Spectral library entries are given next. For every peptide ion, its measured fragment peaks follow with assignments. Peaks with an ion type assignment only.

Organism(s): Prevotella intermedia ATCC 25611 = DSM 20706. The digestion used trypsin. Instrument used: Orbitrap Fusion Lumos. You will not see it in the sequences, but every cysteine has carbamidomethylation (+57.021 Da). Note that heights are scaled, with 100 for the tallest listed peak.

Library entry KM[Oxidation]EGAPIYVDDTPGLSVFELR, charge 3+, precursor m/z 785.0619
120.080 17 imm(F)
136.075 33 imm(Y)
175.119 17 y1+
288.203 10 y2+
332.109 10 internal-DDT
509.291 14 y9++
509.791 15 y9++ isotope
564.315 14 y4+
743.373 43 b7+
750.414 30 y6+
906.439 25 b8+
920.519 26 y8+
1017.568 100 y9+
1233.652 13 y11+
1348.673 18 y12+
Reliability: very strong

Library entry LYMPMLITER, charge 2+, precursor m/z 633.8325
104.052 6 imm(M)
136.075 16 imm(Y)
175.119 4 y1+
201.105 6 internal-MP-CO
229.100 7 internal-MP
249.160 50 a2+
277.154 41 b2+
342.184 5 internal-PML
360.141 1 internal-MPM
405.209 5 y3+
430.239 20 y7++
455.268 1 internal-PMLI
495.759 4 y8++
518.293 8 y4+
631.377 17 y5+
762.417 13 y6+
842.445 2 y7-NH3+
859.469 100 y7+
972.497 1 y8-H2O+
990.509 28 y8+
1153.573 4 y9+
Reliability: very strong

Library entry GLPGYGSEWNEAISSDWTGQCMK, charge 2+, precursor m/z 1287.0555
129.102 7 y1-H2O+
136.075 12 imm(Y)
143.117 6 a2+
155.081 15 internal-PG
278.152 10 y2+
318.145 13 internal-PGY
346.118 11 internal-GQC
375.166 17 internal-PGYG
438.184 26 y3+
591.239 11 internal-PGYGSE
623.265 42 y5+
724.312 40 y6+
910.392 43 y7+
1025.422 18 y8+
1112.456 25 y9+
1193.493 15 y21-NH3++
1199.480 100 y10+
1202.005 36 y21++
1312.563 35 y11+
1383.604 37 y12+
1512.638 18 y13+
1626.681 19 y14+
1627.691 21 y14+ isotope
1812.750 11 y15+
Reliability: very strong

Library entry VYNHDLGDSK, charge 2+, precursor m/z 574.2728
84.080 30 imm(K-NH3)
86.096 16 imm(L/I)
110.071 24 imm(H)
129.102 80 y1-H2O+
130.085 13 y1-NH3+
136.075 49 imm(Y)
147.113 32 y1+
235.143 48 a2+
263.138 31 b2+
367.136 23 internal-NHD
377.180 49 b3+
434.201 32 y8-H2O++
480.222 18 internal-NHDL
486.246 49 a4+
514.241 25 b4+
515.734 24 y9-H2O++
565.266 67 precursor-H2O++
616.295 16 y6-H2O+
629.267 100 b5+
742.352 64 b6+
1030.456 21 y9-H2O+
1031.446 44 y9-NH3+
1048.467 77 y9+
Reliability: very strong

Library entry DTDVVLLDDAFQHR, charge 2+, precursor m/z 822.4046
171.149 2 internal-VV-CO
175.118 15 y1+
185.164 4 internal-VL-CO
187.107 7 internal-DV-CO
189.086 6 a2+
199.071 13 b2-H2O+
199.144 3 internal-VV
213.160 4 internal-VL
215.102 7 internal-DV
217.081 9 b2+
295.151 3 y2-NH3+
312.177 10 y2+
314.098 35 b3-H2O+
314.170 8 internal-DVV
316.150 6 internal-TDV
332.108 100 b3+
403.182 27 a4+
413.166 7 b4-H2O+
415.218 3 internal-TDVV
427.254 2 internal-DVVL
431.177 79 b4+
440.236 9 y3+
501.243 4 y8++
502.249 7 a5+
512.235 6 b5-H2O+
530.245 30 b5+
557.784 3 y9++
587.304 9 y4+
598.309 2 y10-H2O++
607.317 4 y10++
625.320 2 b6-H2O+
641.316 2 y5-NH3+
643.329 10 b6+
658.341 40 y5+
756.339 3 y6-NH3+
773.367 37 y6+
871.367 5 y7-NH3+
888.394 63 y7+
983.461 2 y8-H2O+
984.452 6 y8-NH3+
1001.478 90 y8+
1096.553 3 y9-H2O+
1097.538 5 y9-NH3+
1114.561 99 y9+
1196.609 3 y10-NH3+
1213.629 60 y10+
1312.698 5 y11+
1427.729 2 y12+
Reliability: very strong